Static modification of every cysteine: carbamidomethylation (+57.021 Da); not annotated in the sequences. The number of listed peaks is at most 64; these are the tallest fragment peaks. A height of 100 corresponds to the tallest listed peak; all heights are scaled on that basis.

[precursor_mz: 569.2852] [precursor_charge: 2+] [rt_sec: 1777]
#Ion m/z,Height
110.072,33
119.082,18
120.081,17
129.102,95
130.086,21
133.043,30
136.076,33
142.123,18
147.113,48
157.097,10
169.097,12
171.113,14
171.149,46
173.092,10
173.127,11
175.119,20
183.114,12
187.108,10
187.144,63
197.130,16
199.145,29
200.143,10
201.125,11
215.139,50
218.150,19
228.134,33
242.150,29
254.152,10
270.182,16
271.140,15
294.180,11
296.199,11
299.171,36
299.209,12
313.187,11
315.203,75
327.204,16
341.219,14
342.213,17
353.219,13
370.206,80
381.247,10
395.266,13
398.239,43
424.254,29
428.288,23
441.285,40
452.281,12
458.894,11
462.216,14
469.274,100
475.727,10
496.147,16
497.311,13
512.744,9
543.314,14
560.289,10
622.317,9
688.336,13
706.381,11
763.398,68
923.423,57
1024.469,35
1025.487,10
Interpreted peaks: 147.113 y1 +K, 218.150 y2 +A, 315.203 y3 +P, 428.288 y4 +L, 543.314 y5 +D, 706.381 y6 +Y, 763.398 y7 +G, 923.423 y8 +C, 462.216 y8++, 1024.469 y9 +T, 512.744 y9++, 215.139 b2 +IT, 129.102 y1-H2O, 130.086 y1-NH3, 201.125 y2-NH3, 197.130 b2-H2O, 187.144 a2, 496.147 CGYD internal, 133.043 Imm-C(cam), 136.076 Imm-Y
Best candidate: ITCGYDLPAK
Match probability: 0.99
Mods: only the fixed ones; Elemental formula: C50H80N12O16S; Calculated mass: 1136.5536 Da; Bond coverage: 9 of 9; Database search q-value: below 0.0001; Observed mass: 1136.556 Da; Stretches of unproven order: none

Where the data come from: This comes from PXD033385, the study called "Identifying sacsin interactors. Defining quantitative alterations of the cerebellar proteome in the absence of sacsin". The study's record names Homo sapiens and Mus musculus. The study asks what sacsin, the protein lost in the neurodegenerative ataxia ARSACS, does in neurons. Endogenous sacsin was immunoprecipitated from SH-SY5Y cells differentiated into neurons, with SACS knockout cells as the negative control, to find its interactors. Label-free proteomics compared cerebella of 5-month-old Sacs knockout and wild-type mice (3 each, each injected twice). Sample details: strain: C57BL/6; material: cerebellum; genotype: Sacs knockout; extract: whole tissue lysate (8 M urea); method: Orbitrap Exploris 480. Protease: trypsin. The fragments were produced by HCD.